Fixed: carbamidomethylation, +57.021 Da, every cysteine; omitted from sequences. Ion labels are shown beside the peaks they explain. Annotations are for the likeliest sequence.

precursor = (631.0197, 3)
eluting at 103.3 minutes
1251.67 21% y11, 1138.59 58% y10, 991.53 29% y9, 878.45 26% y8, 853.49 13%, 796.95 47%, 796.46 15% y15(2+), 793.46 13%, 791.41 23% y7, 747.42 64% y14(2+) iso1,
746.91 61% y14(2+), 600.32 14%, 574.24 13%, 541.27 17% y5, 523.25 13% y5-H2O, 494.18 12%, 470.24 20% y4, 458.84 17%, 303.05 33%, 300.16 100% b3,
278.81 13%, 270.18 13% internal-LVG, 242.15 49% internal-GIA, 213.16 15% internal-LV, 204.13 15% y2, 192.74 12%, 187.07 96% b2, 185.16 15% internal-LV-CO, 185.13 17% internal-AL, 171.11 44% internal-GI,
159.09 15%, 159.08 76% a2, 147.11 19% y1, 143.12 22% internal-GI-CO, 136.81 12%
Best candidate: DALVGIALFLSHLAHEGK
Match probability: 99%
Calculated mass: 1890.0363 Da; Precursor error: +0.5 ppm; Intensity explained: 79%; Bond coverage: 12 of 17; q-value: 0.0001; Measured neutral mass: 1890.037 Da; Order not shown by the fragments: D1-A2, G5-A7, H12-L13, H15-E16

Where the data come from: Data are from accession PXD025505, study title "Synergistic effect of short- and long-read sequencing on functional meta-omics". Recorded for this sample: organism: human gut metagenome; material: feces; clinical group: healthy; extract: protein fraction from sequential DNA/RNA/protein extraction, in-gel tryptic digest. The enzyme used for digestion was trypsin. Measured on Q Exactive HF.